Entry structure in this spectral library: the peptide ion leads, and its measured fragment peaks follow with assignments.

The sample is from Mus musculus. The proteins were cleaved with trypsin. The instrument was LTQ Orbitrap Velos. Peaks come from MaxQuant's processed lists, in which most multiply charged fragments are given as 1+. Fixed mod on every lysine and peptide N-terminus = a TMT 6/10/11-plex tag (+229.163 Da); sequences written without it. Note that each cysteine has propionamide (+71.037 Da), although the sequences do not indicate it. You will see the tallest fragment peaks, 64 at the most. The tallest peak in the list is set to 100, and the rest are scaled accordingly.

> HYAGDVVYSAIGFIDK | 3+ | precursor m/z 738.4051
#1 picco 133.818 int. 7
#2 picco 134.681 int. 8
#3 picco 134.905 int. 6
#4 picco 136.076 int. 27 <imm Y>
#5 picco 136.653 int. 6
#6 picco 137.422 int. 6
#7 picco 173.852 int. 7
#8 picco 175.808 int. 6
#9 picco 183.367 int. 6
#10 picco 190.687 int. 6
#11 picco 229.551 int. 8
#12 picco 230.171 int. 14 <cleaved tag>
#13 picco 238.949 int. 7
#14 picco 250.903 int. 7
#15 picco 312.576 int. 6
#16 picco 376.278 int. 37 <y_1>
#17 picco 408.634 int. 6
#18 picco 422.731 int. 24
#19 picco 491.302 int. 45 <y_2>
#20 picco 567.798 int. 13 <b_8^2>
#21 picco 604.386 int. 42 <y_3>
#22 picco 611.310 int. 15 <b_9^2>
#23 picco 637.820 int. 14 <b_10-18^2>
#24 picco 751.460 int. 22 <y_4>
#25 picco 759.707 int. 7
#26 picco 773.378 int. 37 <b_5>
#27 picco 773.389 int. 18
#28 picco 805.472 int. 9
#29 picco 808.479 int. 100 <y_5>
#30 picco 872.450 int. 86 <b_6>
#31 picco 889.085 int. 6
#32 picco 970.505 int. 9
#33 picco 971.515 int. 78 <b_7>
#34 picco 992.589 int. 9 <y_7>
#35 picco 1022.270 int. 7
#36 picco 1072.341 int. 7
#37 picco 1134.604 int. 7
#38 picco 1177.847 int. 7
#39 picco 1203.603 int. 28 <b_9-18>
#40 picco 1720.692 int. 8
Reliability: confident

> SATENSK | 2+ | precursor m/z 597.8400
#1 picco 101.468 int. 1
#2 picco 110.467 int. 1
#3 picco 173.150 int. 4
#4 picco 175.157 int. 3
#5 picco 175.274 int. 1
#6 picco 186.153 int. 3
#7 picco 188.160 int. 5
#8 picco 200.056 int. 1
#9 picco 229.167 int. 2
#10 picco 230.171 int. 65 <cleaved tag>
#11 picco 233.009 int. 1
#12 picco 239.953 int. 1
#13 picco 289.209 int. 7 <a_1>
#14 picco 293.005 int. 1
#15 picco 317.203 int. 17 <b_1>
#16 picco 360.246 int. 7 <a_2>
#17 picco 376.277 int. 12 <y_1>
#18 picco 388.241 int. 12 <b_2>
#19 picco 391.909 int. 2
#20 picco 445.263 int. 2
#21 picco 461.299 int. 2
#22 picco 463.310 int. 11 <y_2>
#23 picco 483.867 int. 1
#24 picco 489.289 int. 10 <b_3>
#25 picco 507.803 int. 2
#26 picco 560.330 int. 2 <y_3-17>
#27 picco 577.353 int. 11 <y_3>
#28 picco 587.315 int. 1
#29 picco 590.334 int. 4 <a_4>
#30 picco 618.332 int. 12 <b_4>
#31 picco 695.179 int. 1
#32 picco 704.383 int. 2 <a_5>
#33 picco 706.398 int. 7 <y_4>
#34 picco 707.417 int. 1
#35 picco 732.374 int. 10 <b_5>
#36 picco 762.901 int. 1
#37 picco 781.821 int. 2
#38 picco 791.405 int. 2
#39 picco 807.449 int. 10 <y_5>
#40 picco 819.408 int. 5 <b_6>
#41 picco 820.399 int. 2
#42 picco 827.617 int. 1
#43 picco 837.422 int. 7
#44 picco 838.405 int. 2
#45 picco 878.481 int. 9 <y_6>
#46 picco 879.685 int. 2
#47 picco 893.627 int. 1
#48 picco 965.515 int. 15
#49 picco 1002.538 int. 2
#50 picco 1020.533 int. 14
#51 picco 1022.542 int. 5
#52 picco 1037.552 int. 100
#53 picco 1040.558 int. 41
#54 picco 1172.186 int. 2
#55 picco 1174.253 int. 1
#56 picco 1176.659 int. 6
#57 picco 1194.679 int. 94 <p>
Reliability: confident

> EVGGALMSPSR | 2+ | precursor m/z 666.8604
#1 picco 102.055 int. 2 <imm E>
#2 picco 104.053 int. 6 <imm M>
#3 picco 110.071 int. 11
#4 picco 112.087 int. 5 <imm R-17>
#5 picco 116.070 int. 3
#6 picco 120.081 int. 9
#7 picco 136.076 int. 4
#8 picco 157.098 int. 5
#9 picco 157.133 int. 2
#10 picco 158.093 int. 4 <y_1-17>
#11 picco 169.062 int. 2
#12 picco 175.119 int. 22 <y_1>
#13 picco 175.156 int. 3
#14 picco 176.160 int. 5
#15 picco 185.092 int. 6
#16 picco 188.160 int. 5
#17 picco 230.171 int. 35 <cleaved tag>
#18 picco 245.124 int. 4 <y_2-17>
#19 picco 248.181 int. 11
#20 picco 252.699 int. 2
#21 picco 255.144 int. 2
#22 picco 283.764 int. 2
#23 picco 299.172 int. 3 <int. GGAL>
#24 picco 331.218 int. 12 <a_1>
#25 picco 342.178 int. 25 <y_3-17>
#26 picco 359.213 int. 28 <b_1>
#27 picco 390.736 int. 37
#28 picco 392.097 int. 2
#29 picco 392.154 int. 28
#30 picco 429.209 int. 5 <y_4-17>
#31 picco 430.288 int. 4 <a_2>
#32 picco 446.238 int. 3 <y_4>
#33 picco 458.282 int. 7 <b_2>
#34 picco 460.259 int. 2
#35 picco 475.273 int. 10
#36 picco 515.307 int. 3 <b_3>
#37 picco 527.279 int. 2
#38 picco 546.343 int. 3
#39 picco 572.324 int. 6 <b_4>
#40 picco 574.343 int. 4
#41 picco 577.276 int. 2 <y_5>
#42 picco 615.367 int. 4 <a_5>
#43 picco 638.422 int. 3
#44 picco 643.363 int. 27 <b_5>
#45 picco 645.013 int. 2
#46 picco 646.342 int. 2
#47 picco 675.383 int. 3
#48 picco 728.457 int. 5
#49 picco 740.346 int. 4
#50 picco 756.446 int. 25 <b_6>
#51 picco 818.408 int. 3
#52 picco 875.441 int. 17 <y_9>
#53 picco 887.487 int. 10 <b_7>
#54 picco 956.496 int. 4
#55 picco 964.712 int. 2
#56 picco 974.513 int. 31 <b_8>
#57 picco 1103.544 int. 6
#58 picco 1156.601 int. 2
#59 picco 1157.564 int. 10
#60 picco 1174.588 int. 100
#61 picco 1179.580 int. 2
#62 picco 1314.716 int. 4
#63 picco 1330.687 int. 2
#64 picco 1332.716 int. 57 <p>
Reliability: confident